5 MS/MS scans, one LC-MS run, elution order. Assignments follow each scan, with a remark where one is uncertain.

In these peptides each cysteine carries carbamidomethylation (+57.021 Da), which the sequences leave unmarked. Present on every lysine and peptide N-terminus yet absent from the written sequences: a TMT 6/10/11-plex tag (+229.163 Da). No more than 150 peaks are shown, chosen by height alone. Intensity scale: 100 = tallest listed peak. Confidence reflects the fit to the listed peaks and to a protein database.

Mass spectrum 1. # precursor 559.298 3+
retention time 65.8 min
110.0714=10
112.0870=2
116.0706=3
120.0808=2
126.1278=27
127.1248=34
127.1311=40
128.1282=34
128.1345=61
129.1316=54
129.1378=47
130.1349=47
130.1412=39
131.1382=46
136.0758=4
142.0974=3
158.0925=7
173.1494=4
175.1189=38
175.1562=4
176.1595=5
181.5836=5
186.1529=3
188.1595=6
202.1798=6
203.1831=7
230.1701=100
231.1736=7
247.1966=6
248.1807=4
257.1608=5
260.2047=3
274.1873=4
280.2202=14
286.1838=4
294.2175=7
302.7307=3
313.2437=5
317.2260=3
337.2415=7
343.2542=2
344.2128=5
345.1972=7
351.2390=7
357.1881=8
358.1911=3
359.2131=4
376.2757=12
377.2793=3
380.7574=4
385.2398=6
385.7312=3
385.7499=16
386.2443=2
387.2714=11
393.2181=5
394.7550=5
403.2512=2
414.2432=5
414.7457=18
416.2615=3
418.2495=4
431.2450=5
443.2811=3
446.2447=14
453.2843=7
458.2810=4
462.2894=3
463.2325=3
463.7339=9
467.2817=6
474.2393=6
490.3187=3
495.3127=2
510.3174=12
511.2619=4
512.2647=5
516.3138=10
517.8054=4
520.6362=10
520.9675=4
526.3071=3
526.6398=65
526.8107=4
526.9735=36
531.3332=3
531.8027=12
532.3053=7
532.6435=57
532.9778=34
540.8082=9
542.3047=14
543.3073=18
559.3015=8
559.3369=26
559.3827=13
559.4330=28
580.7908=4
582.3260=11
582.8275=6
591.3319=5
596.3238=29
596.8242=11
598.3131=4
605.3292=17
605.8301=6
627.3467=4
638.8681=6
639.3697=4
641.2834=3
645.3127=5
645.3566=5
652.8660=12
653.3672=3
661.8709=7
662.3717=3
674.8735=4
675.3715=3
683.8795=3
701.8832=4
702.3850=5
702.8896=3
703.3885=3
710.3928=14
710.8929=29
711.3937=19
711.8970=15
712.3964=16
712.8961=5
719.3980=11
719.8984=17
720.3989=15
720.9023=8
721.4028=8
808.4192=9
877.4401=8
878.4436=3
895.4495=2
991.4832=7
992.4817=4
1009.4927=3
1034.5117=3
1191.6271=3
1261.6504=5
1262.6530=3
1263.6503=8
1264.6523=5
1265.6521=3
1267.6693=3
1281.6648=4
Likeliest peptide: KNS[Phospho]YEELVR
Estimated probability: 0.99
Modifications: phosphorylation on S3; Bond coverage: 8 of 8; Order not fixed by the main ion series: none
Fragment matches:
- whole tag, 230.1701
- parent-98^3, 526.6398
- reporter, 128.1345
- reporter, 129.1316
- reporter, 129.1378
- reporter, 130.1349
- reporter, 131.1382
- reporter, 127.1311
- reporter, 130.1412
- y1, 175.1189
- parent-98^3+i, 526.9735
- reporter, 127.1248
- reporter, 128.1282
- b6-98^2, 596.3238
- reporter, 126.1278
- b3-98^2, 385.7499
- b5-98^2, 531.8027
- b7-98^2, 652.8660
- y3, 387.2714
- b6-98^2+i, 596.8242
- y4, 516.3138
- y6, 808.4192
- parent^3, 559.3015
- y7-98, 877.4401
- whole tag+i, 231.1736
- b1^2, 294.2175
- y8-98, 991.4832
- y1-17, 158.0925
- b2^2, 351.2390
- b5-98^2+i, 532.3053
- b4-98^2, 467.2817
- y2-17, 257.1608
- b6^2, 645.3127
- y5, 645.3566
- y5-18, 627.3467
- Imm-Y, 136.0758
- y2, 274.1873
- b5^2, 580.7908
- y8-98+i, 992.4817
- b7-98^2+i, 653.3672
- y7-98+i, 878.4436
- Imm-R-17, 112.0870

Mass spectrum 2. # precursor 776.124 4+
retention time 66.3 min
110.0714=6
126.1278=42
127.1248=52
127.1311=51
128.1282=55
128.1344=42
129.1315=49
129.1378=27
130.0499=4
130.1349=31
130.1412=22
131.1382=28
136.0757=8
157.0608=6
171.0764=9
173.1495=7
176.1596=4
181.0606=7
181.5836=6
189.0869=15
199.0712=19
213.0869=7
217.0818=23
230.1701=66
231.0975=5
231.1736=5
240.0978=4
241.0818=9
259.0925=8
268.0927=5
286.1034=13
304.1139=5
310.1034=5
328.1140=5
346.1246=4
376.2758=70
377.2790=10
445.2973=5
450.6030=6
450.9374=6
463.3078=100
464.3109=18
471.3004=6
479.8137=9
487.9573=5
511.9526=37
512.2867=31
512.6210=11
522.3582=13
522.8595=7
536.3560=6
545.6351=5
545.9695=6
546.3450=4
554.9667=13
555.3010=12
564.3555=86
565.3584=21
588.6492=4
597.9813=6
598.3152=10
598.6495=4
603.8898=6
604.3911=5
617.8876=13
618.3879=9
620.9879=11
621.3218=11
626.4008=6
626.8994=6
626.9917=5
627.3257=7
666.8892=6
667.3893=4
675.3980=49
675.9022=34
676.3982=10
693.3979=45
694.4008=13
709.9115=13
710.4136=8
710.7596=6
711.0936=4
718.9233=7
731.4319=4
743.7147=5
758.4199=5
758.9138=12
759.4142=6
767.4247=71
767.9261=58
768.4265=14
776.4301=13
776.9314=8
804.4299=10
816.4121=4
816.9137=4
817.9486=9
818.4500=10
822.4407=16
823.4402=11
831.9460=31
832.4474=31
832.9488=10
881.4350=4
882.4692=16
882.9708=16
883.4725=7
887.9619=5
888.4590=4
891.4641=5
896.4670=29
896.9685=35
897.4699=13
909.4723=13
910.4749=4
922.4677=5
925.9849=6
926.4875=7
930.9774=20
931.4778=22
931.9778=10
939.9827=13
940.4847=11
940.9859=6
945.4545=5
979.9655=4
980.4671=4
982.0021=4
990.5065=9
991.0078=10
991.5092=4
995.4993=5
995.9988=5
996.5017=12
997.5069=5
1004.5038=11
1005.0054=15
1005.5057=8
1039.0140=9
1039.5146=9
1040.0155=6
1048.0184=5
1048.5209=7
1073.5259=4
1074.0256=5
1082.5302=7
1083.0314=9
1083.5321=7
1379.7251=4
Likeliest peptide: KRTNIYDS[Phospho]DEESESSEETSK
Estimated probability: 0.99
Modifications: phosphorylation on S8; Bond coverage: 13 of 19; Order not fixed by the main ion series: K1-N4, S8-D9, S12-E13
Fragment matches:
- y2, 463.3078
- y3, 564.3555
- b9-98^2, 767.4247
- y1, 376.2758
- whole tag, 230.1701
- b9-98^2+i, 767.9261
- reporter, 128.1282
- reporter, 127.1248
- reporter, 127.1311
- reporter, 129.1315
- b7^2, 675.3980
- y4, 693.3979
- reporter, 128.1344
- reporter, 126.1278
- b11-98^2+i, 896.9685
- b7^2+i, 675.9022
- b10-98^2+i, 832.4474
- b10-98^2, 831.9460
- reporter, 130.1349
- b11-98^2, 896.4670
- reporter, 131.1382
- reporter, 129.1378
- internal ES, 217.0818
- reporter, 130.1412
- y3+i, 565.3584
- internal ES-18, 199.0712
- y2+i, 464.3109
- y5, 822.4407
- b13-98^2+i, 1005.0054
- internal TS, 189.0869
- b9-98^2+2i, 768.4265
- y4+i, 694.4008
- b11-98^2+2i, 897.4699
- b6^2, 617.8876
- b12-98^2, 939.9827
- b8-98^2, 709.9115
- y6, 909.4723
- internal SES-18, 286.1034
- y7, 996.5017
- b13-98^2, 1004.5038
- y5+i, 823.4402
- b12-98^2+i, 940.4847
- b7^2+2i, 676.3982
- y1+i, 377.2790
- b10-98^2+2i, 832.9488
- y5-18, 804.4299
- internal TS-18, 171.0764
- b4^2, 479.8137
- internal EE-18, 241.0818
- b6^2+i, 618.3879
- b13-98^2+2i, 1005.5057
- Imm-Y, 136.0757
- internal EE, 259.0925
- b8-98^2+i, 710.4136
- b14-98^2+i, 1048.5209
- internal ET-18, 213.0869
- b7^3+i, 450.9374
- b7^3, 450.6030
- b5^2, 536.3560
- b7-17^2, 666.8892
- b4-17^2, 471.3004
- b12-98^2+2i, 940.9859
- y6-18, 891.4641
- b11^2, 945.4545
- internal SES, 304.1139
- internal EES-18, 328.1140
- whole tag+i, 231.1736
- b14-98^2, 1048.0184
- internal ET, 231.0975
- y2-18, 445.2973
- y7+i, 997.5069
- y3-18, 546.3450
- y6+i, 910.4749
- internal EES, 346.1246
- b12-18^2, 979.9655
- b9^2+i, 816.9137
- b12-18^2+i, 980.4671
- b9^2, 816.4121
- b7-17^2+i, 667.3893

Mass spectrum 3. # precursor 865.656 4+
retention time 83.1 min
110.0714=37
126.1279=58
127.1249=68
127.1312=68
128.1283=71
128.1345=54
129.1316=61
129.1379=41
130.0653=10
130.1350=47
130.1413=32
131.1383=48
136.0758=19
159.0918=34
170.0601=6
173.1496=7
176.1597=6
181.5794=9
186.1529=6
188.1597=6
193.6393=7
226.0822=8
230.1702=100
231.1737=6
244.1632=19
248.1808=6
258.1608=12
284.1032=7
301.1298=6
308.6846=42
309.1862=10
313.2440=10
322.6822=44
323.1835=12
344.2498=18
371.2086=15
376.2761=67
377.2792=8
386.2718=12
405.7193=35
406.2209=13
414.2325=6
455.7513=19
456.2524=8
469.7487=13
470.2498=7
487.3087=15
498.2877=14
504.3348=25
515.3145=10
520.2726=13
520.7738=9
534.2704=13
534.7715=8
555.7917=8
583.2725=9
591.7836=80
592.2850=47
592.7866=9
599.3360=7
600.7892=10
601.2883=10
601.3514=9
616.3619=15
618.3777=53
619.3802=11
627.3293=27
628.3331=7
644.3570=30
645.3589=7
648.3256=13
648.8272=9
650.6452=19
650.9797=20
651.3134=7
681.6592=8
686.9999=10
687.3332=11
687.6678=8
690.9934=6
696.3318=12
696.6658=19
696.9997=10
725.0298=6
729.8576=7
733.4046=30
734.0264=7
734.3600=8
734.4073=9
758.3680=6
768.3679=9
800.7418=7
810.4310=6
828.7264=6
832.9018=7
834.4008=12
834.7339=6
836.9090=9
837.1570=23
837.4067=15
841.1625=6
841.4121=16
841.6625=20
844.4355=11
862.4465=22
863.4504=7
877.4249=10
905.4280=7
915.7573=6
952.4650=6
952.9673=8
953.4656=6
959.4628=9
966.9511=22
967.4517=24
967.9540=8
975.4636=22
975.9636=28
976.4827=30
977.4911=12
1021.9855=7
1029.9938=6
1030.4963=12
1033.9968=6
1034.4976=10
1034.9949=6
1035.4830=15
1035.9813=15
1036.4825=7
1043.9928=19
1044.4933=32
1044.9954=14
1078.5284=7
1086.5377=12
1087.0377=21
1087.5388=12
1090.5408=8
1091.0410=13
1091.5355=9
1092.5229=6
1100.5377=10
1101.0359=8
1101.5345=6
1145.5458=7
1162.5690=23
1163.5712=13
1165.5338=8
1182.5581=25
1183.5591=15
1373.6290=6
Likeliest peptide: REEPS[Phospho]QEDLYGYRDHIWNEDNQK
Estimated probability: 0.99
Modifications: phosphorylation on S5; Bond coverage: 14 of 22; Order not fixed by the main ion series: S5-D8, G11-I16
Fragment matches:
- whole tag, 230.1702
- b8-98^2, 591.7836
- reporter, 128.1283
- reporter, 127.1249
- reporter, 127.1312
- y1, 376.2761
- reporter, 129.1316
- reporter, 126.1279
- reporter, 128.1345
- y3, 618.3777
- reporter, 131.1383
- b8-98^2+i, 592.2850
- reporter, 130.1350
- b3^2, 322.6822
- reporter, 129.1379
- Imm-H, 110.0714
- b5-98^2, 405.7193
- Imm-W, 159.0918
- reporter, 130.1413
- b15-98^2+i, 1044.4933
- b3, 644.3570
- y4, 733.4046
- y6, 976.4827
- b14-98^2+i, 975.9636
- b3-17, 627.3293
- y2, 504.3348
- b8-98, 1182.5581
- y7, 1162.5690
- y5, 862.4465
- b14-98^2, 975.4636
- parent-98^4+2i, 841.6625
- b15-98^2, 1043.9928
- Imm-Y, 136.0758
- parent-98^4+i, 841.4121
- b8-98+i, 1183.5591
- y2-17, 487.3087
- b4^2, 371.2086
- a3, 616.3619
- b2-17, 498.2877
- b15-98^2+2i, 1044.9954
- b6-98^2, 469.7487
- y7+i, 1163.5712
- b7-98^2, 534.2704
- b5-98^2+i, 406.2209
- b9-98^2, 648.3256
- y15^2+i, 1091.0410
- y6+i, 977.4911
- b2^2, 258.1608
- b1, 386.2718
- b3^2+i, 323.1835
- y5-18, 844.4355
- y3+i, 619.3802
- b2, 515.3145
- b16-98^2, 1100.5377
- y14^2+i, 1034.4976
- y6-17, 959.4628
- b8-98^2+2i, 592.7866
- y4+i, 734.4073
- b9-98^2+i, 648.8272
- y3-17, 601.3514
- y15^2+2i, 1091.5355
- y1+i, 377.2792
- b7-98^2+i, 534.7715
- y15^2, 1090.5408
- y13^2+i, 952.9673
- b16-98^2+i, 1101.0359
- y7-17, 1145.5458
- b3-17+i, 628.3331
- b1^2, 193.6393
- y5+i, 863.4504
- b6-98^2+i, 470.2498
- b3+i, 645.3589
- b10-98^2, 729.8576
- whole tag+i, 231.1737
- y14^2, 1033.9968
- b16-98^2+2i, 1101.5345
- y13^2, 952.4650
- b5-98, 810.4310
- y13^2+2i, 953.4656
- b11-98^2, 758.3680
- parent-98^4, 841.1625
- internal WN, 301.1298
- y14^2+2i, 1034.9949

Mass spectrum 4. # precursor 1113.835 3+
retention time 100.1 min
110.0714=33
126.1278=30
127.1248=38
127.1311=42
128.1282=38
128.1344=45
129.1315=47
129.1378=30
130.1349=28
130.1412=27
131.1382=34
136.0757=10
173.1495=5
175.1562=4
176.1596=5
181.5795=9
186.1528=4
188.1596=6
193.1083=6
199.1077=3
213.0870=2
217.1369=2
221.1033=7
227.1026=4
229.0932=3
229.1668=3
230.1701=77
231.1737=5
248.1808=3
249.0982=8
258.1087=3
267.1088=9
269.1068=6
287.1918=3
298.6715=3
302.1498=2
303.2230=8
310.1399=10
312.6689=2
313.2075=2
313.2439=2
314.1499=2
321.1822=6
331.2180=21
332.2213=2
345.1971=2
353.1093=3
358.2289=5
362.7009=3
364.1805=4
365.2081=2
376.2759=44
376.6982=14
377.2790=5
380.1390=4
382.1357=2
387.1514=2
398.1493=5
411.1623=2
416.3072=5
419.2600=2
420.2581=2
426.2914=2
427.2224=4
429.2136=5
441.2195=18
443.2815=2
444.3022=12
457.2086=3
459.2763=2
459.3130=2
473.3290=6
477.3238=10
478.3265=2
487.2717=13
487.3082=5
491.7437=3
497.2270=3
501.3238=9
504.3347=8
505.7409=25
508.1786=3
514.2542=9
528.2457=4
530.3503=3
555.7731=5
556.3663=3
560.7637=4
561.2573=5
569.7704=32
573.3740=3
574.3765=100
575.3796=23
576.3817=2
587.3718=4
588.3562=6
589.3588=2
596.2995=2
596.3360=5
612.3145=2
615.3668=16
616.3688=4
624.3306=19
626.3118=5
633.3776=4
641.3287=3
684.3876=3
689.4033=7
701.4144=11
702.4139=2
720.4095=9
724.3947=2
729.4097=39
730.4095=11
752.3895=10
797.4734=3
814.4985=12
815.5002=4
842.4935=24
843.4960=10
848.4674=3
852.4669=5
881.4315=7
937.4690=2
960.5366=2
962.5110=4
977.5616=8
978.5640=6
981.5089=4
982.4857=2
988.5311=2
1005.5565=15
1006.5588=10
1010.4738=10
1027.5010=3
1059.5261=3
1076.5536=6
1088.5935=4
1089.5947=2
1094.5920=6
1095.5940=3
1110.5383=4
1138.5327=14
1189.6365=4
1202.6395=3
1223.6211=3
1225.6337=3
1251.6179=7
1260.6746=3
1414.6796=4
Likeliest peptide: TLGNNLYM[Oxidation]NNES[Phospho]GDEHMLEYDPTK
Estimated probability: 0.75
Next best: TLGNNLYMNNES[Phospho]GDEHM[Oxidation]LEYDPTK (0.20)
Fragment matches (best match):
- y3, 574.3765
- whole tag, 230.1701
- reporter, 129.1315
- reporter, 128.1344
- y1, 376.2759
- reporter, 127.1311
- b5, 729.4097
- reporter, 127.1248
- reporter, 128.1282
- reporter, 131.1382
- Imm-H, 110.0714
- reporter, 129.1378
- reporter, 126.1278
- reporter, 130.1349
- reporter, 130.1412
- b6, 842.4935
- y3+i, 575.3796
- b1, 331.2180
- b4, 615.3668
- b7, 1005.5565
- b2, 444.3022
- a6, 814.4985
- b5+i, 730.4095
- a5, 701.4144
- b6+i, 843.4960
- Imm-Y, 136.0757
- b7+i, 1006.5588
- y2, 477.3238
- internal EH, 267.1088
- b3, 501.3238
- a7, 977.5616
- a1, 303.2230
- internal EH-18, 249.0982
- y4, 689.4033
- y7, 1094.5920
- a3, 473.3290
- internal HM, 269.1068
- a7+i, 978.5640
- y5, 852.4669
- whole tag+i, 231.1737
- y1+i, 377.2790
- internal EHM, 398.1493
- a2, 416.3072
- y6, 981.5089
- a4, 587.3718
- a6+i, 815.5002
- internal EHM-18, 380.1390
- b4+i, 616.3688
- b8-64, 1088.5935
- y8, 1225.6337
- y3-18, 556.3663
- b9-64, 1202.6395
- internal NN, 229.0932
- y7+i, 1095.5940
- internal PT, 199.1077
- y3+2i, 576.3817
- a5+i, 702.4139
- internal DEH, 382.1357
- internal DP, 213.0870
- y2+i, 478.3265
- b7-17, 988.5311
- b1+i, 332.2213
- b2-18, 426.2914
- b8-64+i, 1089.5947
- y2-18, 459.3130

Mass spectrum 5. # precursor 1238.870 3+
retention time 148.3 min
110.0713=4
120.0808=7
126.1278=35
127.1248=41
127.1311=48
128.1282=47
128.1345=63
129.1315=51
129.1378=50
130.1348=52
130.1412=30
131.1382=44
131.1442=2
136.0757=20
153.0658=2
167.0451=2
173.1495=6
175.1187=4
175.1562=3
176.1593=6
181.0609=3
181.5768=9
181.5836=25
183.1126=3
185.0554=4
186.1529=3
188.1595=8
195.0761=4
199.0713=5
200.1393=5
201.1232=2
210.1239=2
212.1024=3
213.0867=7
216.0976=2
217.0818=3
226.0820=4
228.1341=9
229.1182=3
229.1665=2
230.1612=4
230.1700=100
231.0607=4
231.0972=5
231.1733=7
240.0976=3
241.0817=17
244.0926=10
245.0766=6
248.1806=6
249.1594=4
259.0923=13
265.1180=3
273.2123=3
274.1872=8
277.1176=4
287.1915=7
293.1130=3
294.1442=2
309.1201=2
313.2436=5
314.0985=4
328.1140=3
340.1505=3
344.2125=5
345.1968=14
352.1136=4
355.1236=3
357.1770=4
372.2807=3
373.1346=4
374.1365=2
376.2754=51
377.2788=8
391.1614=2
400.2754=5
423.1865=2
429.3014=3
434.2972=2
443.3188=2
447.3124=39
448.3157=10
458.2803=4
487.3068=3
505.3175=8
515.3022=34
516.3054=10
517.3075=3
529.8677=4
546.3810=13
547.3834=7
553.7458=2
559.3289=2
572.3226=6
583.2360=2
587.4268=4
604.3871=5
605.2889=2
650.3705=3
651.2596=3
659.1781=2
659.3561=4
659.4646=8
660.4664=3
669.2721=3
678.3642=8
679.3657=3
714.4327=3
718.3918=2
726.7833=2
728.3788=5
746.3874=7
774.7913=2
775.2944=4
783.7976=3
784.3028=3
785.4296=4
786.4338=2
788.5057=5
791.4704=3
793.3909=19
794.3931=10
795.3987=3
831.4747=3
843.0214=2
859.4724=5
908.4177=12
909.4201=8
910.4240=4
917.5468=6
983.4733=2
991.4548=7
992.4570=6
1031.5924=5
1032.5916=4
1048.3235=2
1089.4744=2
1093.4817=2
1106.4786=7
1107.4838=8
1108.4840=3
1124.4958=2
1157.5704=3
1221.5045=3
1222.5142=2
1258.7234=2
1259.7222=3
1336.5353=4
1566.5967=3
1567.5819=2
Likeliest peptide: GLDYDDT[Phospho]DDDDDEEEEYINLNEELVAK
Estimated probability: 0.99
Modifications: phosphorylation on T7; Bond coverage: 14 of 26; Order not fixed by the main ion series: T7-I18, N19-L20
Fragment matches:
- whole tag, 230.1700
- reporter, 128.1345
- reporter, 130.1348
- y1, 376.2754
- reporter, 129.1315
- reporter, 129.1378
- reporter, 127.1311
- reporter, 128.1282
- reporter, 131.1382
- reporter, 127.1248
- y2, 447.3124
- reporter, 126.1278
- b3, 515.3022
- reporter, 130.1412
- Imm-Y, 136.0757
- b5, 793.3909
- y3, 546.3810
- b6, 908.4177
- b5+i, 794.3931
- b3+i, 516.3054
- y2+i, 448.3157
- b6+i, 909.4201
- b4, 678.3642
- y4, 659.4646
- y1+i, 377.2788
- b8-98+i, 1107.4838
- b7-98, 991.4548
- b8-98, 1106.4786
- whole tag+i, 231.1733
- y3+i, 547.3834
- b1, 287.1915
- b7-98+i, 992.4570
- y6, 917.5468
- y5, 788.5057
- b2, 400.2754
- y7, 1031.5924
- y7+i, 1032.5916
- internal NEE, 373.1346
- internal LNE, 357.1770
- b10-98, 1336.5353
- b6+2i, 910.4240
- b5+2i, 795.3987
- a3, 487.3068
- y9+i, 1259.7222
- a2, 372.2807
- y4+i, 660.4664
- b4+i, 679.3657
- b9-98, 1221.5045
- y2-18, 429.3014
- b12-98, 1566.5967
- a4, 650.3705
- b3+2i, 517.3075
- internal NEE-18, 355.1236
- b8-98+2i, 1108.4840
- y9, 1258.7234
- b9-98+i, 1222.5142
- reporter, 131.1442

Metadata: Sample species: Plasmodium falciparum 3D7. Recorded for this sample: strain: 3D7 DiCre PP7-HA:loxP; material: schizonts (saponin-lysed parasite pellet); medium: RPMI 1640 with Albumax II in human erythrocytes; extract: SMOAC phosphopeptide enrichment, basic reversed-phase fractionation; tmt channels: vehicle (DMSO) vs rapamycin-induced PP7 disruption, 5 each; fraction: fraction 4. Proteins were cut into peptides with trypsin. These are HCD spectra acquired on Orbitrap Eclipse.